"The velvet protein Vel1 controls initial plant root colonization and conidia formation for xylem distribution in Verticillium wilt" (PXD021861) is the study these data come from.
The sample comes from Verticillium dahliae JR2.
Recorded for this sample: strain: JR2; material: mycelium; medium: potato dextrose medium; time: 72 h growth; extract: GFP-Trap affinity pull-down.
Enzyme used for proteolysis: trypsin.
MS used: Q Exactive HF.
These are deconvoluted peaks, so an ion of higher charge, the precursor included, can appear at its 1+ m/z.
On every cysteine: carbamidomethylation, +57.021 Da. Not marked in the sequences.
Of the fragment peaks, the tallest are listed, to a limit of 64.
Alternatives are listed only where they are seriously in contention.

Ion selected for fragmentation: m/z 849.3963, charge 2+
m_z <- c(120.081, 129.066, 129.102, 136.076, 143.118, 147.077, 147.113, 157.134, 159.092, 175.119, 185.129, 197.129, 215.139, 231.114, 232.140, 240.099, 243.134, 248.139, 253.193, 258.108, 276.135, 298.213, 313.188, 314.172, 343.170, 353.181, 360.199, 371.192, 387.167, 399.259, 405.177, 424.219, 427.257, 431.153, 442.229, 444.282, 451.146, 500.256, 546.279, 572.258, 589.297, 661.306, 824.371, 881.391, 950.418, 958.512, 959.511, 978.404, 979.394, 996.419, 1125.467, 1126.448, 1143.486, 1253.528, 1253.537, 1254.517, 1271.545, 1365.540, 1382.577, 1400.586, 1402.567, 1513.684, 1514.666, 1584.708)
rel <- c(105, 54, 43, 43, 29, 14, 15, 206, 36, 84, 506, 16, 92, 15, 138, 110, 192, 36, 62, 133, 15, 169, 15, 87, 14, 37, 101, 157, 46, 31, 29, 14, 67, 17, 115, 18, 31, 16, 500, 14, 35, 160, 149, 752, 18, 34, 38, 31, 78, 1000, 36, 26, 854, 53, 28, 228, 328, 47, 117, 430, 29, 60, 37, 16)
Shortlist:
1) IAIEQFN(+0.98)GYDWQGR: 99%
Theoretical neutral mass: 1696.7845 Da; Precursor error: -3.8 ppm; Bonds covered: 13 of 13; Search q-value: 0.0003; Measured neutral mass: 1696.778 Da; Residues whose order the peaks leave open: none
Ions assigned: 120.081: immonium F | 136.076: immonium Y | 157.134: a2 | 159.092: immonium W | 175.119: y1 | 185.129: b2 | 215.139: internal IE-28 | 232.140: y2 | 240.099: internal EQ-18 | 243.134: internal IE | 248.139: internal QF-28 | 258.108: internal EQ | 276.135: internal QF | 298.213: b3 | 314.172: internal AIE | 343.170: y3-17 | 353.181: internal IEQ-18 | 360.199: y3 | 371.192: internal IEQ | 387.167: internal EQF-18 | 399.259: a4 | 405.177: internal EQF | 427.257: b4 | 442.229: internal AIEQ | 451.146: internal N(+0.98)GYD | 546.279: y4 | 661.306: y5 | 824.371: y6 | 881.391: y7 | 978.404: y8-18 | 979.394: y8-17 | 996.419: y8 | 1125.467: y9-18 | 1143.486: y9 | 1253.537: y10-18 | 1254.517: y10-17 | 1271.545: y10 | 1382.577: y11-18 | 1400.586: y11 | 1513.684: y12 | 1584.708: y13